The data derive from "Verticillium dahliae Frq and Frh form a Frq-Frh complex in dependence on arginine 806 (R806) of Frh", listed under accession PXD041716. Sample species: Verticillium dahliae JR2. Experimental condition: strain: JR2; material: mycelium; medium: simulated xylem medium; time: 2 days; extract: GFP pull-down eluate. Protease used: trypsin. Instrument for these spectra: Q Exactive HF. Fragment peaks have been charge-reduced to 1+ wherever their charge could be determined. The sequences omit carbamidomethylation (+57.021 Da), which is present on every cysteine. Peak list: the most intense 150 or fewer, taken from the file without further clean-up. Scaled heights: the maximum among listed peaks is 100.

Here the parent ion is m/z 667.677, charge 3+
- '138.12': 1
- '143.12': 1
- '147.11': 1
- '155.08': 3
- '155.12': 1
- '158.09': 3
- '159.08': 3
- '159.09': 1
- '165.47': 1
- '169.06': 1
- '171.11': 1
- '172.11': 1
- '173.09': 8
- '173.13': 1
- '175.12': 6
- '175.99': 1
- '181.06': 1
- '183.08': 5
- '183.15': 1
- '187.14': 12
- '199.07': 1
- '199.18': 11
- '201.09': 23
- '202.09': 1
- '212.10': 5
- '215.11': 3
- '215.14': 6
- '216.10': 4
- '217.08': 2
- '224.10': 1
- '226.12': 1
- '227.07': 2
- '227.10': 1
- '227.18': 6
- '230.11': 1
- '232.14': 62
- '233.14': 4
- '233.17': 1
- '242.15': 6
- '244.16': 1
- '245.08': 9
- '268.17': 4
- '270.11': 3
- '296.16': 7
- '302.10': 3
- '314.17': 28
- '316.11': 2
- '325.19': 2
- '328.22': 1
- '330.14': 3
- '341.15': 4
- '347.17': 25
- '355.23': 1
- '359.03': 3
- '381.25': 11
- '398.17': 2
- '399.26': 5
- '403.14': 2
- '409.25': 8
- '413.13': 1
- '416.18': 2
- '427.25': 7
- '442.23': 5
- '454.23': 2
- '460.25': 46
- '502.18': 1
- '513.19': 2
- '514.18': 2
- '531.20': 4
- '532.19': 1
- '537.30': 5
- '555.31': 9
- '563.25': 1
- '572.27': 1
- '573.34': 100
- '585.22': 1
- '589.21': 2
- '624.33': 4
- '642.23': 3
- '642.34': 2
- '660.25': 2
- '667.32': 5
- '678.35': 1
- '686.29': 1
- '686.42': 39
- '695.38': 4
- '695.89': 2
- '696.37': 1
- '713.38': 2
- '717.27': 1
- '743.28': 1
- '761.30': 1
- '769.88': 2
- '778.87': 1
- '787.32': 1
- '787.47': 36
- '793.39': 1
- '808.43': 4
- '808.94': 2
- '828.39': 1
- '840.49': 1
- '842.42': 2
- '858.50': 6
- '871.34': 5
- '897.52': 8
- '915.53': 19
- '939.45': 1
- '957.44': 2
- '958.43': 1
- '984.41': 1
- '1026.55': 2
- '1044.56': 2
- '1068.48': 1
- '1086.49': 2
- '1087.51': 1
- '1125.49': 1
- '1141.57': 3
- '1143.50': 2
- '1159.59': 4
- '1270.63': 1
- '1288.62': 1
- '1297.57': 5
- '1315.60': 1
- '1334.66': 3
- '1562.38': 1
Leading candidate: EALIQSAEDEGATILLDGR
Match probability: 99%
Formula: C84H141N23O33; Theoretical neutral mass: 2000.0062 Da; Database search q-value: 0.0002; Measured neutral mass: 2000.009 Da; Residues whose order the peaks leave open: E1-A2
Matched peaks:
175.12	y1+
232.14	y2+
347.17	y3+
460.25	y4+
573.34	y5+
686.42	y6+
787.47	y7+
858.50	y8+
915.53	y9+
1044.56	y10+
1159.59	y11+
1288.62	y12+
201.09	b2+
314.17	b3+
427.25	b4+
555.31	b5+
642.34	b6+
713.38	b7+
842.42	b8+
957.44	b9+
1086.49	b10+
1143.50	b11+
1315.60	b13+
158.09	y1-NH3+
215.11	y2-NH3+
330.14	y3-NH3+
840.49	y8-H2O+
897.52	y9-H2O+
1026.55	y10-H2O+
1141.57	y11-H2O+
1270.63	y12-H2O+
778.87	y15-H2O++
183.08	b2-H2O+
296.16	b3-H2O+
409.25	b4-H2O+
537.30	b5-H2O+
624.33	b6-H2O+
695.38	b7-H2O+
939.45	b9-H2O+
1068.48	b10-H2O+
1125.49	b11-H2O+
1297.57	b13-H2O+
173.09	a2+
399.26	a4+
159.08	SA internal
187.14	TI-CO internal
199.18	LI-CO internal
212.10	GAT-H2O internal
215.14	TI internal
216.10	QS internal
217.08	ED-CO internal
227.07	ED-H2O internal
227.18	LI internal
230.11	GAT internal
242.15	IQ internal
245.08	ED internal
302.10	DEG internal
316.11	AED internal
328.22	TIL internal
355.23	LIQ internal
403.14	SAED internal
416.18	QSAE internal
202.09	b2+ isotope
233.14	y2+ isotope